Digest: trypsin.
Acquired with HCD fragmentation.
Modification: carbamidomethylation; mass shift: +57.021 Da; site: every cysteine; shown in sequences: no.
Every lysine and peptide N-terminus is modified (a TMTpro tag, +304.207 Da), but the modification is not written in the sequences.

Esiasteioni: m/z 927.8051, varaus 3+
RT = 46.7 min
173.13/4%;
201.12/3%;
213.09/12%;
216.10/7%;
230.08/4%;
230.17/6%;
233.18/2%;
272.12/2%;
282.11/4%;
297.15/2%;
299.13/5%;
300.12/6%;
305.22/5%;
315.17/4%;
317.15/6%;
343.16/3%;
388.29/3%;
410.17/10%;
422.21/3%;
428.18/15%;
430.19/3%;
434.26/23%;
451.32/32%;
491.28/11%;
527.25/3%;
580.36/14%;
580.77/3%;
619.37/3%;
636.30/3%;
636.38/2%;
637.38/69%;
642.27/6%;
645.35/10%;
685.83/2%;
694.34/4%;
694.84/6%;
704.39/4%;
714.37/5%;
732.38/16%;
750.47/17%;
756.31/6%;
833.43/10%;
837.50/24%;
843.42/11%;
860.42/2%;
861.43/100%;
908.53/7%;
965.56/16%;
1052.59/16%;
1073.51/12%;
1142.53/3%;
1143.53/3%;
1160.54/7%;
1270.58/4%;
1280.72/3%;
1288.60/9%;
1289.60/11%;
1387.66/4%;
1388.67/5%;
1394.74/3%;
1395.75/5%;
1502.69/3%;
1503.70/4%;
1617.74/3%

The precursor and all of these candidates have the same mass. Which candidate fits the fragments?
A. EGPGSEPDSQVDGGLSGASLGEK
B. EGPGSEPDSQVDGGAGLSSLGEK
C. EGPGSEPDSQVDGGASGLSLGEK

Which one? A, EGPGSEPDSQVDGGLSGASLGEK. The b and y ion matches total 19 for A, 16 for B and 16 for C.

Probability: 99%
Labelled peaks:
451.32  y1
580.36  y2
637.38  y3
750.47  y4
837.50  y5
908.53  y6
965.56  y7
1052.59  y8
1394.74  y12
434.26  b1
491.28  b2
645.35  b4
732.38  b5
861.43  b6
1073.51  b8
1160.54  b9
1288.60  b10
1387.66  b11
1502.69  b12
619.37  y3-H2O
714.37  b5-H2O
843.42  b6-H2O
1142.53  b9-H2O
1270.58  b10-H2O
704.39  a5
833.43  a6
173.13  LS-CO internal
201.12  LS internal
213.09  PD internal
216.10  SQ internal
230.08  DGG internal
272.12  VDG internal
282.11  PDS-H2O internal
297.15  SQV-H2O internal
299.13  GPGS internal
300.12  PDS internal
315.17  SQV internal
343.16  QVD internal
428.18  PDSQ internal
430.19  DSQV internal
527.25  PDSQV internal
642.27  PDSQVD internal
305.22  cleaved tag
1143.53  b9-H2O isotope
1289.60  b10 isotope
1388.67  b11 isotope
1395.75  y12 isotope
1503.70  b12 isotope